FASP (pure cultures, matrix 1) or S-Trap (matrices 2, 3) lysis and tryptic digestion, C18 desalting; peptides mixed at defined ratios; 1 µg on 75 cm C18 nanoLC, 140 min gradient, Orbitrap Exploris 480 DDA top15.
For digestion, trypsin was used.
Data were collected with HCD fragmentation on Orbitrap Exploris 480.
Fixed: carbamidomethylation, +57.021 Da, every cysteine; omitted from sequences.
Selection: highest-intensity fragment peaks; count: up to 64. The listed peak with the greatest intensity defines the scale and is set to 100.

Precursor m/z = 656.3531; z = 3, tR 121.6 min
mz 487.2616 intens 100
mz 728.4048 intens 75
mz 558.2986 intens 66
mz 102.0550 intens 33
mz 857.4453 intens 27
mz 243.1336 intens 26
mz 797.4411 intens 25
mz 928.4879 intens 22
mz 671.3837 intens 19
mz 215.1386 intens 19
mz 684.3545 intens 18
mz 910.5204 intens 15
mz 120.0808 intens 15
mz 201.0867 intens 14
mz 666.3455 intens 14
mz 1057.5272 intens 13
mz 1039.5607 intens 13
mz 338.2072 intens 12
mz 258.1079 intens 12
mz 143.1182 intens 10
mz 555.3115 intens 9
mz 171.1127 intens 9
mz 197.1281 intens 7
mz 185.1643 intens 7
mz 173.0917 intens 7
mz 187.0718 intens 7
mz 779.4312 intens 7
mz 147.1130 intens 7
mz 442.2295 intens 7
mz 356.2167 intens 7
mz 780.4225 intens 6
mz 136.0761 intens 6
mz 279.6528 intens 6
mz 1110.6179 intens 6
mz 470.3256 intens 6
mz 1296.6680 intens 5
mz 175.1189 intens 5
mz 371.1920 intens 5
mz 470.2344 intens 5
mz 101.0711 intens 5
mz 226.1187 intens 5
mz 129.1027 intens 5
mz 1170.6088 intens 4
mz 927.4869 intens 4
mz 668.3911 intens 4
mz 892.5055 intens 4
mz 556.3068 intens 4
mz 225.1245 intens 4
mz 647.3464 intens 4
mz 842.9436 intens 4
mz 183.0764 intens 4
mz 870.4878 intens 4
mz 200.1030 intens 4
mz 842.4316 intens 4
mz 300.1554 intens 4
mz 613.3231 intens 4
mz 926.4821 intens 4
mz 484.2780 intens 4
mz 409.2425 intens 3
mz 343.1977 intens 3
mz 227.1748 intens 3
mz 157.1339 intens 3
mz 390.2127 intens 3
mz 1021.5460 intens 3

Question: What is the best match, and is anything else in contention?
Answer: ELLAQELLEAEGLAPQSR
Assignment confidence: almost certain

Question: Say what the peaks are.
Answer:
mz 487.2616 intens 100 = y4
mz 728.4048 intens 75 = y7
mz 558.2986 intens 66 = y5
mz 102.0550 intens 33 = a1
mz 857.4453 intens 27 = y8
mz 243.1336 intens 26 = b2
mz 797.4411 intens 25 = b7
mz 928.4879 intens 22 = y9
mz 671.3837 intens 19 = y6
mz 215.1386 intens 19 = a2
mz 684.3545 intens 18 = b6
mz 910.5204 intens 15 = b8
mz 120.0808 intens 15 = ?
mz 201.0867 intens 14 = internal-EA
mz 666.3455 intens 14 = b6-H2O
mz 1057.5272 intens 13 = y10
mz 1039.5607 intens 13 = b9
mz 338.2072 intens 12 = b3-H2O
mz 258.1079 intens 12 = internal-QE
mz 143.1182 intens 10 = internal-GL-CO
mz 555.3115 intens 9 = b5
mz 171.1127 intens 9 = internal-GL
mz 197.1281 intens 7 = ?
mz 185.1643 intens 7 = ?
mz 173.0917 intens 7 = internal-EA-CO
mz 187.0718 intens 7 = internal-EG
mz 779.4312 intens 7 = b7-H2O
mz 147.1130 intens 7 = ?
mz 442.2295 intens 7 = internal-LAQE
mz 356.2167 intens 7 = b3
mz 780.4225 intens 6 = ?
mz 136.0761 intens 6 = ?
mz 279.6528 intens 6 = y5++
mz 1110.6179 intens 6 = ?
mz 470.3256 intens 6 = ?
mz 1296.6680 intens 5 = b12
mz 175.1189 intens 5 = y1
mz 371.1920 intens 5 = internal-QEL
mz 470.2344 intens 5 = y4-NH3
mz 101.0711 intens 5 = immonium Q
mz 226.1187 intens 5 = internal-PQ
mz 129.1027 intens 5 = ?
mz 1170.6088 intens 4 = y11
mz 927.4869 intens 4 = ?
mz 668.3911 intens 4 = ?
mz 892.5055 intens 4 = b8-H2O
mz 556.3068 intens 4 = ?
mz 225.1245 intens 4 = b2-H2O
mz 647.3464 intens 4 = ?
mz 842.9436 intens 4 = ?
mz 183.0764 intens 4 = internal-EA-H2O
mz 870.4878 intens 4 = ?
mz 200.1030 intens 4 = internal-AQ
mz 842.4316 intens 4 = ?
mz 300.1554 intens 4 = internal-EGL
mz 613.3231 intens 4 = ?
mz 926.4821 intens 4 = ?
mz 484.2780 intens 4 = internal-QELL
mz 409.2425 intens 3 = b4-H2O
mz 343.1977 intens 3 = ?
mz 227.1748 intens 3 = internal-LL
mz 157.1339 intens 3 = ?
mz 390.2127 intens 3 = y3
mz 1021.5460 intens 3 = b9-H2O

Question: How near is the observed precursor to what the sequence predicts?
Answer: The theoretical m/z is 656.3530, which gives an error of +0.2 ppm.